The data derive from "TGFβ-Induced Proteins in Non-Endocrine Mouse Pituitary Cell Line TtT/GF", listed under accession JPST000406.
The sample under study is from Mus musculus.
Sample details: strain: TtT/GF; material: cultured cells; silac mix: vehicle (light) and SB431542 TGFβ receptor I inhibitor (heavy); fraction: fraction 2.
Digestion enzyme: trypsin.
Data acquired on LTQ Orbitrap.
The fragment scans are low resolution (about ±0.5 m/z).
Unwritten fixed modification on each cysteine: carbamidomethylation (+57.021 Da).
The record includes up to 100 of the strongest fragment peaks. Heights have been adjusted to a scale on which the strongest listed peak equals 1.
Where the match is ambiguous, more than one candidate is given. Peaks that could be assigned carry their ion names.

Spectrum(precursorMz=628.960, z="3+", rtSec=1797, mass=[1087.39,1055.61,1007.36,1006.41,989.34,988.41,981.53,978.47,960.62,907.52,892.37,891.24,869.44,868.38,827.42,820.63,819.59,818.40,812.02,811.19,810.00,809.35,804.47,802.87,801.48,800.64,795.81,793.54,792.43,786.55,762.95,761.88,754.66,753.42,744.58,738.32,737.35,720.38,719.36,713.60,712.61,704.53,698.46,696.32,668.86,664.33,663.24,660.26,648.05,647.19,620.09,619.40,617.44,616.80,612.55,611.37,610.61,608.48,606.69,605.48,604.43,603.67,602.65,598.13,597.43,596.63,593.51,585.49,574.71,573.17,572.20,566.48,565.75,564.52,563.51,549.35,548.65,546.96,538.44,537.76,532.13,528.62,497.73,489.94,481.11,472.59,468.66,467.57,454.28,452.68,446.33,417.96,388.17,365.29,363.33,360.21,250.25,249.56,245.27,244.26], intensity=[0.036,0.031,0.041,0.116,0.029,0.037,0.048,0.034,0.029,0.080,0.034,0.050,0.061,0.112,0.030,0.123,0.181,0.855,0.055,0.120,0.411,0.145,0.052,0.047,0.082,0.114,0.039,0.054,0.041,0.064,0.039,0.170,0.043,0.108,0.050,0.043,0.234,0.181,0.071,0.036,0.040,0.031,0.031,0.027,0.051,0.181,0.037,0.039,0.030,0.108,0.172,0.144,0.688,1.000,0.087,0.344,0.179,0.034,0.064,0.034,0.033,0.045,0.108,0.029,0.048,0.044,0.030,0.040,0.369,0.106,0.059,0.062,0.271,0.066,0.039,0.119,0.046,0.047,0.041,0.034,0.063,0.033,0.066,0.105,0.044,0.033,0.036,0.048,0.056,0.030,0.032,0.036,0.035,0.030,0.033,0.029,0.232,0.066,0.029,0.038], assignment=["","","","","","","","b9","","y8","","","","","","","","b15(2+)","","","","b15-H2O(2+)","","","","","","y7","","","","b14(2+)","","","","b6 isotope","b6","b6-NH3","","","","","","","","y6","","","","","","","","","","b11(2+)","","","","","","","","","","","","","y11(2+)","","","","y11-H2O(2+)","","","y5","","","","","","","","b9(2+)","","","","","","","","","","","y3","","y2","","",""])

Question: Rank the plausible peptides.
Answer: QHLENDPGSNEDADIPK(+6.02) - 0.99